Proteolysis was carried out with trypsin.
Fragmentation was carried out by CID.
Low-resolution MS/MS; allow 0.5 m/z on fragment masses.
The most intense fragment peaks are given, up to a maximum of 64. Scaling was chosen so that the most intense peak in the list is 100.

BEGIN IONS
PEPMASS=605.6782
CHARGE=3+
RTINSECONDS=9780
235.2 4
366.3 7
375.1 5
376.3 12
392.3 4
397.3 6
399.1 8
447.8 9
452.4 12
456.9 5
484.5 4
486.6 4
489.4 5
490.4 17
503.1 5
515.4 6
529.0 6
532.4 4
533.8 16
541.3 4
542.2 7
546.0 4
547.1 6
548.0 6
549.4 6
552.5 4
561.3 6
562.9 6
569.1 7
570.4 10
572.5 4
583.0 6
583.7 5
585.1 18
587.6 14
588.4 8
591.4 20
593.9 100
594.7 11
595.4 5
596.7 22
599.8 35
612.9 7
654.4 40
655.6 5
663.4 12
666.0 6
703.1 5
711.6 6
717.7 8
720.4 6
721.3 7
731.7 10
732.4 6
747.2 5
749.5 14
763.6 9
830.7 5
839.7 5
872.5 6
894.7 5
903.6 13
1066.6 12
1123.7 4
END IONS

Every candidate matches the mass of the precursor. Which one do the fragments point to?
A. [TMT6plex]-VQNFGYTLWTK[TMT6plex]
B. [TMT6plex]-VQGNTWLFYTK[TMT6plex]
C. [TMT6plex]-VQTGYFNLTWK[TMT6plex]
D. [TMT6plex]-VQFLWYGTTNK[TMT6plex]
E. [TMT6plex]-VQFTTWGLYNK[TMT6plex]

Candidate D.

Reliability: 0.99
Explained peaks: 376.3 y1, 490.4 y2, 591.4 y3, 749.5 y5, 456.9 y6++, 903.6 b5, 452.4 b5++, 1066.6 b6, 533.8 b6++, 1123.7 b7, 612.9 b8++, 663.4 b9++, 720.4 b10++, 447.8 y6-H2O++, 654.4 b9-H2O++, 599.8 prec-H2O+++